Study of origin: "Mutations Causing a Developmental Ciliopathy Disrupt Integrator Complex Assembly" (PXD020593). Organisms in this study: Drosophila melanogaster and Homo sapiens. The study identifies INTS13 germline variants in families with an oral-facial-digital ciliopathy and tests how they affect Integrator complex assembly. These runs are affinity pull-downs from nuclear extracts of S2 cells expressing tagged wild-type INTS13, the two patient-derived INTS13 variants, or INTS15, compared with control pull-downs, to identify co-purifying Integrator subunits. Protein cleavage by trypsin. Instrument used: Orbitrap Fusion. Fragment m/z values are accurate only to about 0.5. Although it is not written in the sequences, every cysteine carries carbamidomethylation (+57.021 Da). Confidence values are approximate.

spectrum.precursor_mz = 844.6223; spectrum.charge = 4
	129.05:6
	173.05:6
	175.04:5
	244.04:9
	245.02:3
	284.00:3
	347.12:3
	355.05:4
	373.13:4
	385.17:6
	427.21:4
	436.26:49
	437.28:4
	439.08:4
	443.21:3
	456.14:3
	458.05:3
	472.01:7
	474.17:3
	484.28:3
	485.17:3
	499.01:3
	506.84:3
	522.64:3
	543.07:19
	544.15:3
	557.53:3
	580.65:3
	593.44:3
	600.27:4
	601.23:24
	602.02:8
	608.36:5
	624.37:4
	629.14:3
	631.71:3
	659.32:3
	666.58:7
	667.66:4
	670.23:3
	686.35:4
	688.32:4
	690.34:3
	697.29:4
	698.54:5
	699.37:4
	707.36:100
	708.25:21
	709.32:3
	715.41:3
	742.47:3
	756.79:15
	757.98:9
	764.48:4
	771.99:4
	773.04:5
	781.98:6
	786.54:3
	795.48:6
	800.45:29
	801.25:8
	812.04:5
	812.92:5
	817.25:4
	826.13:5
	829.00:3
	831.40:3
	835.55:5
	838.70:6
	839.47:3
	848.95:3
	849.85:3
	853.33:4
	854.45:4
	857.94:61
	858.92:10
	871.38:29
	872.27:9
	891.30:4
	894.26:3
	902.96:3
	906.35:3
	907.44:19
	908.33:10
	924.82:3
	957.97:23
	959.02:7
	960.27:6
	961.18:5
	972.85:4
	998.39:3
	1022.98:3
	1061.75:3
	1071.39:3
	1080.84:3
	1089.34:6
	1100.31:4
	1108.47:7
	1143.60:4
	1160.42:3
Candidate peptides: {"GSNEDEKEAEAGDETVDSVPDSAGDPASTPSRR": 0.99}
Modifications: none
Error: -0.5 ppm
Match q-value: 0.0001
From protein: Kismet, isoform C (kis, B7Z002)
Organism: Drosophila melanogaster
Precursor neutral mass: 3374.460 Da
Order not shown by the fragments: G1-E10, G12-E14, P20-D21, S22-D25, P26-R32
Interpreted peaks: 175.04 [y1 +R], 871.38 [y8], 436.26 [y8++], 601.23 [y12++], 707.36 [y14++ +PD], 756.79 [y15++ +V], 800.45 [y16++ +S], 857.94 [y17++ +D], 907.44 [y18++ +V], 957.97 [y19++ +T], 1089.34 [b10], 1160.42 [b11 +A], 872.27 [y8 isotope]